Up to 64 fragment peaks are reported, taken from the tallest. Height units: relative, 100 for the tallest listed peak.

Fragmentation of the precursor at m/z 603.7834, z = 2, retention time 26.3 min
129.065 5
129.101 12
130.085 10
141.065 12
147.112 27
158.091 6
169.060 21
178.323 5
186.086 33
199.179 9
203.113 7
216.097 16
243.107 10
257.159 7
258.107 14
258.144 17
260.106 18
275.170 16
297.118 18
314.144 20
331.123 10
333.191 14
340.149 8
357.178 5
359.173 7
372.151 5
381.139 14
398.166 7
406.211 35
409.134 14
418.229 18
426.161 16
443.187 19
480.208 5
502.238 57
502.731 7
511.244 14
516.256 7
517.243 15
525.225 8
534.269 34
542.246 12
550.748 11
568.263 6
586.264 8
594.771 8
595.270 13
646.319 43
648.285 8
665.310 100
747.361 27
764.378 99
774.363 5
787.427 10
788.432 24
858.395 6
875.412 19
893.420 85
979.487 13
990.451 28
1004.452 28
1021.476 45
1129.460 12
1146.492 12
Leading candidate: ANQEVMQMQK
ID confidence: 99%
Calculated mass: 1205.5533 Da | Intensity explained: 70% | Bond coverage: 9 of 9 | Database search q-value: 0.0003 | Protein: t-SNARE coiled-coil homology domain-containing protein (FGENESH: predicted gene_10.247, A0A0K3CIQ7) | Neutral mass: 1205.552 Da
Labelled peaks: 665.31 = y5, 764.38 = y6, 893.42 = y7, 502.24 = y8-H2O(2+), 1021.48 = y8, 406.21 = y3, 534.27 = y4, 186.09 = b2, 1004.45 = y8-NH3, 147.11 = y1, 169.06 = b2-NH3, 314.14 = b3, 875.41 = y7-H2O, 443.19 = b4, 297.12 = b3-NH3, 260.11 = internal MQ, 258.14 = y2-NH3, 275.17 = y2, 426.16 = b4-NH3, 517.24 = y4-NH3, 511.24 = y8(2+), 258.11 = internal QE, 595.27 = precursor-NH3(2+), 129.10 = y1-H2O, 243.11 = internal NQ, 130.09 = y1-NH3, 648.29 = y5-NH3, 525.23 = b5-NH3, 516.26 = y4-H2O, 359.17 = internal VMQ, 502.73 = y8-NH3(2+), 257.16 = y2-H2O, 568.26 = y9(2+), 158.09 = a2, 372.15 = internal NQE, 357.18 = internal QEV
Probable second peptide in the scan: TNDQTPSEWK [z=2] - 216.10 = b2, 331.12 = b3, 333.19 = y2, 646.32 = y5, 747.36 = y6, 990.45 = y8

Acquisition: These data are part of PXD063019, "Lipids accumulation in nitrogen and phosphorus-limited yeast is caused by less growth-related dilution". The study's record names Yarrowia lipolytica and Rhodotorula toruloides. Sample details: strain: IFO0880; material: cells; method: label-free data-dependent acquisition, Orbitrap Fusion Lumos. Protein cleavage by trypsin. Dissociation method: HCD.